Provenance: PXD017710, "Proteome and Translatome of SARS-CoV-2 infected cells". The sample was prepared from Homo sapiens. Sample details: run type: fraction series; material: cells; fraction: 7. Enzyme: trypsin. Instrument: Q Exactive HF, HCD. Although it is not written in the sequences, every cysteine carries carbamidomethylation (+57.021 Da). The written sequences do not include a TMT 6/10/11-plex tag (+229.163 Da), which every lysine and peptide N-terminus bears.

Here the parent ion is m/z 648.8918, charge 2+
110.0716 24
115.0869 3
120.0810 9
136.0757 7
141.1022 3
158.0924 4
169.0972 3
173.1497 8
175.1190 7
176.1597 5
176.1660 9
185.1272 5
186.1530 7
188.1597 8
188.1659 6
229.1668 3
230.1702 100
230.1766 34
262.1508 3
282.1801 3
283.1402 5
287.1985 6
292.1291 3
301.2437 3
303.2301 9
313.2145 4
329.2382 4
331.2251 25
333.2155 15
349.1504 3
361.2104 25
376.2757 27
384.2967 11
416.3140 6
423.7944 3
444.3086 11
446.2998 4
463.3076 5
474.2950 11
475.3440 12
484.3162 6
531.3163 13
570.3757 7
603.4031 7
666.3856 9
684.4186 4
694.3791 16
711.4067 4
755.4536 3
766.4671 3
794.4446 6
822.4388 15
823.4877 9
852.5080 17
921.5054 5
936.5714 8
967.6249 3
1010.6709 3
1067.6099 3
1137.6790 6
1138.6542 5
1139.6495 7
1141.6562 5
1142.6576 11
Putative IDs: {"MLGYQVK": "very strong"}
Modifications: only the fixed ones | Elemental formula: C54[13C]8H103N11[15N]2O14S | Error: +1.0 ppm | Share of listed intensity explained: 48% | Bond coverage: 6 of 6 | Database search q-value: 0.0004 | Protein's organism: Homo sapiens | Measured neutral mass: 1295.769 Da | Order taken from the database: none
Ions assigned:
cleaved tag: 230.1702
y1: 376.2757
b1: 361.2104
b4: 694.3791
a1: 333.2155
b5: 822.4388
b3: 531.3163
y2: 475.3440
b2: 474.2950
y5: 823.4877
a4: 666.3856
y6: 936.5714
Y immonium: 136.0757
y3: 603.4031
a5: 794.4446
b6: 921.5054
a2: 446.2998
internal GYQ: 349.1504
y4: 766.4671